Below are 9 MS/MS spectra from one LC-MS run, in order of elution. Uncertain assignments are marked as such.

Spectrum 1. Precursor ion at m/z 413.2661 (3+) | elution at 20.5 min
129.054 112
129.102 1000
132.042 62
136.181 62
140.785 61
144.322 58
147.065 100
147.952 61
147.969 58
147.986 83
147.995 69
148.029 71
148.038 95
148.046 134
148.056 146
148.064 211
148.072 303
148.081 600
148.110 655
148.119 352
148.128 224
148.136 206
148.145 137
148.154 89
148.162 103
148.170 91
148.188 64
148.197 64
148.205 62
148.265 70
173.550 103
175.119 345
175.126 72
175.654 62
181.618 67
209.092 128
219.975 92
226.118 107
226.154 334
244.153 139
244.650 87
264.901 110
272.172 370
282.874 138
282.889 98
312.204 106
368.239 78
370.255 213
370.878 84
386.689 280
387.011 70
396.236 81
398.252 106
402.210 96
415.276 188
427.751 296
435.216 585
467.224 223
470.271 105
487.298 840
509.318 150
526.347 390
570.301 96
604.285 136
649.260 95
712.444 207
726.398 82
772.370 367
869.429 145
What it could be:
1) RAGLKPKPSKR | moderate
Fragment annotation: 175.12 is y1, 244.15 is y4^2, 312.20 is b6^2, 370.26 is a4, 398.25 is b4, 470.27 is y4-NH3, 487.30 is y4, 509.32 is b5-NH3, 526.35 is b5, 712.44 is y6

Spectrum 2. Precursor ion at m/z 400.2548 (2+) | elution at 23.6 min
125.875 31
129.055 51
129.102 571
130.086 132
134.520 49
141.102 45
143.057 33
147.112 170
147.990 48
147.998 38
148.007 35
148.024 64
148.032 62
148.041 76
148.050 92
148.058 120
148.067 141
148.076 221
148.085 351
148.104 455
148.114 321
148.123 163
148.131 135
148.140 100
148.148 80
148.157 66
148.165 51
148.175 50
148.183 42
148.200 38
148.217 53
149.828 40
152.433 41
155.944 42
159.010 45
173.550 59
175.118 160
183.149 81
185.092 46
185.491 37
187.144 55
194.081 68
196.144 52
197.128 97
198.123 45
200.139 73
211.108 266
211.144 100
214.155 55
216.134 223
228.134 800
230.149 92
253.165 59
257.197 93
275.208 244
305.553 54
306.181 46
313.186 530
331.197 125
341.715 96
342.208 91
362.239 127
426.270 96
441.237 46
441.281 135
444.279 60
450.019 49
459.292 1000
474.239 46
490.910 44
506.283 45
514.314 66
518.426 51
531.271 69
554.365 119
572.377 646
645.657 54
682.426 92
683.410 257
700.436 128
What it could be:
1) VQLPSKK | very high
Mods: none; Mass error: -1.6 ppm; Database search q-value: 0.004
Fragment annotation: 129.10 is y1-H2O, 130.09 is y1-NH3, 147.11 is y1, 183.15 is int LP-CO, 185.09 is int PS, 198.12 is int SK-H2O, 200.14 is a2, 211.11 is b2-NH3, 211.14 is int LP, 216.13 is int SK, 228.13 is b2, 230.15 is y4^2, 257.20 is y2-H2O, 275.21 is y2, 313.19 is int PSK, 341.72 is y6-H2O^2, 342.21 is y6-NH3^2, 362.24 is y3, 426.27 is int LPSK, 441.28 is y4-H2O, 459.29 is y4, 554.37 is y5-H2O, 572.38 is y5, 682.43 is y6-H2O, 683.41 is y6-NH3, 700.44 is y6

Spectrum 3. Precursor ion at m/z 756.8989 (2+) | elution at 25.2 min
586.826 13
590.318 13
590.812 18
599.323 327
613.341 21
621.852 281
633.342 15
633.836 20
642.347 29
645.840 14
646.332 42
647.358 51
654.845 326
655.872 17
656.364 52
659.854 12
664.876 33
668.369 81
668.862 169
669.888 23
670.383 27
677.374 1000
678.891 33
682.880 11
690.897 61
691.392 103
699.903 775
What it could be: unidentified

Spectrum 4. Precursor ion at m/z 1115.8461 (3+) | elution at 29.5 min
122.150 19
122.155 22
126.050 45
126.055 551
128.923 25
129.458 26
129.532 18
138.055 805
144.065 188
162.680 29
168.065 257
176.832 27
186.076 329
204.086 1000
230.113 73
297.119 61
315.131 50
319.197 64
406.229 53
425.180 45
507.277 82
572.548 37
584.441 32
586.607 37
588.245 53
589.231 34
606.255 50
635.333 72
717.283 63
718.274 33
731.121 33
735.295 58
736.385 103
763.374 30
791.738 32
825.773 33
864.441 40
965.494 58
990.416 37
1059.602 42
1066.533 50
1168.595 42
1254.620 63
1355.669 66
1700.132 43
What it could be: no peptide assigned

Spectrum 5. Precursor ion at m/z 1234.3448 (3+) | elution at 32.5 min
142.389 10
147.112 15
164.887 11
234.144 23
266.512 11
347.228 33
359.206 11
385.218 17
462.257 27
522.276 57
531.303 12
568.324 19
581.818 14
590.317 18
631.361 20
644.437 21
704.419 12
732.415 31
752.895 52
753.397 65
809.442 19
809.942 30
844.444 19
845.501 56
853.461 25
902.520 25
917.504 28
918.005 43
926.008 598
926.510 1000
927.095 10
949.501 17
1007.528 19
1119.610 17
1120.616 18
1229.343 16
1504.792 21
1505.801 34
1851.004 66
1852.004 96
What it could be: none found

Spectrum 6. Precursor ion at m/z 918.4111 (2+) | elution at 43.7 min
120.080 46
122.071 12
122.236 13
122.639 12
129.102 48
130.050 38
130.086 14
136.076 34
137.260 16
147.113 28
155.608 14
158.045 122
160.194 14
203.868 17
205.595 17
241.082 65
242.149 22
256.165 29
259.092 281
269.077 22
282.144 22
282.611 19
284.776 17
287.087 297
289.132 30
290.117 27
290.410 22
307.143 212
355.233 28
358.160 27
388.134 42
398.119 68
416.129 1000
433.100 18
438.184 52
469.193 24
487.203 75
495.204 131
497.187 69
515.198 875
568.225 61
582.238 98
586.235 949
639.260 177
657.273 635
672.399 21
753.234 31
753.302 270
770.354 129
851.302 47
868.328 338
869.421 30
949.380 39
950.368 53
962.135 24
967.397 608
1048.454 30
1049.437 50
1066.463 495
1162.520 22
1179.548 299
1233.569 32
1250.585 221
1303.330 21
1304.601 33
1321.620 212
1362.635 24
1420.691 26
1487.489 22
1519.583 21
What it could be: none found

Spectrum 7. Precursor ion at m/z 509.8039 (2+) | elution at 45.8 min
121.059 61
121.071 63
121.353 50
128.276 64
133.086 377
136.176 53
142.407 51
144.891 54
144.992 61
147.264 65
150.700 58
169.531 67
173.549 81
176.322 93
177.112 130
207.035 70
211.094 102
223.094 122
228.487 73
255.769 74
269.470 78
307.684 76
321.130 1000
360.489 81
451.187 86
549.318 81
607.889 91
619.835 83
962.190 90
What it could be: no reliable match

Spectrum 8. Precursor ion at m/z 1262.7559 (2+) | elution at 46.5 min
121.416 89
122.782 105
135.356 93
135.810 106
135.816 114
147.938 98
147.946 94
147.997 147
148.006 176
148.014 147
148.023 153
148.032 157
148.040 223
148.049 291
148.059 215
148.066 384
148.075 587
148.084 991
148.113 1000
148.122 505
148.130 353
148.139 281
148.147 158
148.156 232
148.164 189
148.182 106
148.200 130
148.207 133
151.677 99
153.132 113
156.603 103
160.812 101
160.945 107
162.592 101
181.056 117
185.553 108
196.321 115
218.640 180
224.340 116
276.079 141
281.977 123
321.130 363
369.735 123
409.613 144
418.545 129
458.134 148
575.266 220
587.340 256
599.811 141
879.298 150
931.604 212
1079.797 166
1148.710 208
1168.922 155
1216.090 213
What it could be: none found

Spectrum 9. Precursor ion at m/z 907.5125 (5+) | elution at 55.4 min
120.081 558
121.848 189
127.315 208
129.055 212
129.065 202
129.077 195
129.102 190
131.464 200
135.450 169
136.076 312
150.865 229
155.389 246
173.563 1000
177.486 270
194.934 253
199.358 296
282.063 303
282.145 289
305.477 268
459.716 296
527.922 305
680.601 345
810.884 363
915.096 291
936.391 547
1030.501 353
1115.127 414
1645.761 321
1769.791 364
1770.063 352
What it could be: no confident match

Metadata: Peptides were produced with trypsin as the protease. Mass spectrometer used: Orbitrap Fusion.